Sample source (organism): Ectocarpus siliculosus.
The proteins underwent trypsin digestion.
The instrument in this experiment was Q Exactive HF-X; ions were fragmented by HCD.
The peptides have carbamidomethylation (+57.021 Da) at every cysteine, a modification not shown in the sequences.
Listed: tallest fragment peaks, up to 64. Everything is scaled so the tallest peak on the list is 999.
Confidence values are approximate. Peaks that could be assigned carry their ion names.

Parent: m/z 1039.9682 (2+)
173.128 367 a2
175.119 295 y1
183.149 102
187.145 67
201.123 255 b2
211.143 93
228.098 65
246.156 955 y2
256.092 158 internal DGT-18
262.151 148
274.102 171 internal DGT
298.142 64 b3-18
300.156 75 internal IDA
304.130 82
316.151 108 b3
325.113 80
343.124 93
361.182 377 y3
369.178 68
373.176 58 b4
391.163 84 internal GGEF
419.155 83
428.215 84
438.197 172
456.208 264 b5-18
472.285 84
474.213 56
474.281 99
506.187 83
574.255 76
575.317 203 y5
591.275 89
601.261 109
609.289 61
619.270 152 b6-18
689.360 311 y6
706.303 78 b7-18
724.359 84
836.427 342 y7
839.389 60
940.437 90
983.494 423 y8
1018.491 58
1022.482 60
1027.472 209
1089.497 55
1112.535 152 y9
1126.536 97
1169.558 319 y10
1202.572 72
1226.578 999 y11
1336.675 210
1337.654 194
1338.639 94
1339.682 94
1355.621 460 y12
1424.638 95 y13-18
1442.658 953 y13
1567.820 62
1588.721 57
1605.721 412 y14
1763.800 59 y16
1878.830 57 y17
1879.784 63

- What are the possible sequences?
  SLDGTYSEGGEFFNTIDAR
Confidence: confident
Alternatives: none close